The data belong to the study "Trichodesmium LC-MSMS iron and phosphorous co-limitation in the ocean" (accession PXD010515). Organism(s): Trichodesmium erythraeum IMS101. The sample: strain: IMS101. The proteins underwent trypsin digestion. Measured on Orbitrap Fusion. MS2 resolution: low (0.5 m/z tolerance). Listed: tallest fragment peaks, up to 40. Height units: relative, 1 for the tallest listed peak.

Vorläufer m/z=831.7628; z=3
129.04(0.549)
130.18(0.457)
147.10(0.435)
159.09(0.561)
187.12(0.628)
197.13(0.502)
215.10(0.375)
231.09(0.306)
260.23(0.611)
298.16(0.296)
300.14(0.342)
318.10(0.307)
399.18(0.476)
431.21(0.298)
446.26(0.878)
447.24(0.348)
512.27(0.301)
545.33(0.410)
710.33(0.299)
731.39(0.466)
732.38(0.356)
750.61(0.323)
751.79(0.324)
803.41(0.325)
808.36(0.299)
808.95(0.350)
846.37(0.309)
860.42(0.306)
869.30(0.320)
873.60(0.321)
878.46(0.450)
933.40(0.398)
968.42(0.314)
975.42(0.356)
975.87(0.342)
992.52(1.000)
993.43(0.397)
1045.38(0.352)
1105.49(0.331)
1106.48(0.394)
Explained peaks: y1-H2O+ = 129.04 | y1+ = 147.10 | imm W = 159.09 | a2+ = 187.12 | b2-H2O+ = 197.13 | b2+ = 215.10 | y2+ = 260.23 | b4+ = 431.21 | y3+ = 446.26 | y3+ iso1 = 447.24 | b5-H2O+ = 512.27 | y4+ = 545.33 | y6+ = 731.39 | b13++ = 751.79 | b14++ = 808.36 | y14++ = 869.30 | y7+ = 878.46 | y15++ = 933.40 | b17++ = 975.42 | y8+ = 992.52 | y8+ iso1 = 993.43 | y9+ = 1105.49
ID: ITESVVKDEYSHLNFGEVWLK - 0.99
Explained intensity: 62%; Cleavages seen: 12 of 20; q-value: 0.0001; Order not fixed by the main ion series: I1-T2, E3-S4, D8-H12, G16-E17